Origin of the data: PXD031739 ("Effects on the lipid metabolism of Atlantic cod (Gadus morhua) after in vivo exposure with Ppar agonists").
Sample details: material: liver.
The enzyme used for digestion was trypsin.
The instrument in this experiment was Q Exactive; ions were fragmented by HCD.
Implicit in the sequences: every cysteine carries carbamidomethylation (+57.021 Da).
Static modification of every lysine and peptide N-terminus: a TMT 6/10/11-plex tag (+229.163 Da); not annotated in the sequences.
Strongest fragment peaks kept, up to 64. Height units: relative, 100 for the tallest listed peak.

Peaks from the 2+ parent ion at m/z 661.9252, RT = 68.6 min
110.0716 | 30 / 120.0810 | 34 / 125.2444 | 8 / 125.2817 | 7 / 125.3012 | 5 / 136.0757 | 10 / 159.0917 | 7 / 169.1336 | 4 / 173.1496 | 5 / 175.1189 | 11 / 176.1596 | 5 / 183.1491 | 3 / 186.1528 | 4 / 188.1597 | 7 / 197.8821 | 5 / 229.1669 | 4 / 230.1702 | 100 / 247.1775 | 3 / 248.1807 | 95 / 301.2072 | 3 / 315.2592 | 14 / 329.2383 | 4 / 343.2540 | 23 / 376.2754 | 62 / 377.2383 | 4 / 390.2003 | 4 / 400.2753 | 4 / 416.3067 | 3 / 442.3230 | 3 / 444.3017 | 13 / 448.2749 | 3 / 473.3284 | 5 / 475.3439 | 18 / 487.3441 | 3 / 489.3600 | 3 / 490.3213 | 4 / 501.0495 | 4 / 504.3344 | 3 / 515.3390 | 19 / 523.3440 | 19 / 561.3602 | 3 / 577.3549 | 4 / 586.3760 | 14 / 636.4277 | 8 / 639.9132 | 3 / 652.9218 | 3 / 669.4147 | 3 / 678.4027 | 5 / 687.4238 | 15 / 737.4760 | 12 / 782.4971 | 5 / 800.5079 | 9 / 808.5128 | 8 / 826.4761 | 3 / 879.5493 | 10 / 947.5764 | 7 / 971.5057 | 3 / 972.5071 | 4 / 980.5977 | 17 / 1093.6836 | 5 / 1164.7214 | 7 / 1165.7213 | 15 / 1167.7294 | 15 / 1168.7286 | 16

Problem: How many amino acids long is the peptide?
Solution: The peptide is 8 residues long.

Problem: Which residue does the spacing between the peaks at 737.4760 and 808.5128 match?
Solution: Gap: 71.0368 | Match: alanine (A) | Residue mass: 71.0371

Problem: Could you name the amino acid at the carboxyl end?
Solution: Lysine (K)

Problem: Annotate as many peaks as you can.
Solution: 376.2754 (y1 +K) | 523.3440 (y2 +F) | 636.4277 (y3 +L) | 737.4760 (y4 +T) | 808.5128 (y5 +A) | 879.5493 (y6 +A) | 980.5977 (y7 +T) | 343.2540 (b1 +L) | 444.3017 (b2 +T) | 515.3390 (b3 +A) | 586.3760 (b4 +A) | 687.4238 (b5 +T) | 800.5079 (b6 +L) | 947.5764 (b7 +F) | 669.4147 (b5-H2O) | 782.4971 (b6-H2O) | 315.2592 (a1) | 416.3067 (a2) | 487.3441 (a3) | 652.9218 (precursor-H2O^2) | 120.0810 (imm(F)) | 230.1702 (tag ion)

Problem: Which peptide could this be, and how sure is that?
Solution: LTAATLFK
Confidence: almost certain

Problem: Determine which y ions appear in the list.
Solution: y1, y2, y3, y4, y5, y6 and y7.